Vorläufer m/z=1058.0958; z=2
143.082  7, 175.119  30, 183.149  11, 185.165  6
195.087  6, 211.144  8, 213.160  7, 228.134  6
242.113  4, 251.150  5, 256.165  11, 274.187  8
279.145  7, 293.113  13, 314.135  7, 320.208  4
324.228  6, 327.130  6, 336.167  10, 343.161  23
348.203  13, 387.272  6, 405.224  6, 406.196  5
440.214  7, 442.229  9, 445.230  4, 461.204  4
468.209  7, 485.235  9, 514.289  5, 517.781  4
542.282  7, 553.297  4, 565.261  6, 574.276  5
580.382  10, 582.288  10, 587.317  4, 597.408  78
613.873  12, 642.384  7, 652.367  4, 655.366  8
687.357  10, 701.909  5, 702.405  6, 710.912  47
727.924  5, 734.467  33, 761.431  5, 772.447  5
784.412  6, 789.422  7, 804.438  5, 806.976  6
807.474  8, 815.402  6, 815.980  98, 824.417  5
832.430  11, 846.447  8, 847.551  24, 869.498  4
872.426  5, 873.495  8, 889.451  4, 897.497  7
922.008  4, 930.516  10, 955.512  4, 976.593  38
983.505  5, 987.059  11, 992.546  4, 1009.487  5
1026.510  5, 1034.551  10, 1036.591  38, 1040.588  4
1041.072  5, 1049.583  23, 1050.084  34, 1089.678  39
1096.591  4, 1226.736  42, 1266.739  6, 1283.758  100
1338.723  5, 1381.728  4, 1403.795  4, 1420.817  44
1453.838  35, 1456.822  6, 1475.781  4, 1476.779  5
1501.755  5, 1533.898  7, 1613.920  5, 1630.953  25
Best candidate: [Carbamyl]-VINDPIHGHIELHPLLVR
Confidence in the match: confident
Close rivals: n/a
Formula: C96H155N29O25
Error: +1.0 ppm
Taxon: Homo sapiens
Order not shown by the fragments: P14-L15
Fragment annotation:
mz,ion
175.119,y1
274.187,y2
387.272,y3
597.408,y5
734.467,y6
847.551,y7
976.593,y8
1089.678,y9
1226.736,y10
613.873,y10++
1283.758,y11
642.384,y11++
1420.817,y12
710.912,y12++
1533.898,y13
1630.953,y14
815.980,y14++
873.495,y15++
930.516,y16++
987.059,y17++
143.082,b1
256.165,b2
485.235,b4
582.288,b5
832.430,b7
889.451,b8
1026.510,b9
1381.728,b12
580.382,y5-NH3
1266.739,y11-NH3
1403.795,y12-NH3
701.909,y12-H2O++
702.405,y12-NH3++
1613.920,y14-NH3
806.976,y14-H2O++
807.474,y14-NH3++
922.008,y16-NH3++
468.209,b4-NH3
565.261,b5-NH3
815.402,b7-NH3
872.426,b8-NH3
1009.487,b9-NH3
1501.755,b13-NH3
804.438,a7
1049.583,precursor-NH3++
183.149,int PI-CO
185.165,int LV-CO
195.087,int HG
211.144,int PI
213.160,int LV
228.134,int IN
251.150,int IH
324.228,int PLL
327.130,int NDP
343.161,int IND
348.203,int PIH
405.224,int PIHG
440.214,int INDP
445.230,int IHGH
542.282,int PIHGH
655.366,int PIHGHI
1050.084,precursor-NH3++ iso1

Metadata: The sample analysed here came from Homo sapiens. Sample conditions: clinical group: histologically normal; time: adult; material: CD4+ T cells; extract: basic reversed-phase peptide fractionation; method: basic reversed-phase fractionation, LTQ Orbitrap Elite; fraction: 13. Digestion: trypsin. Method used for fragmentation: HCD.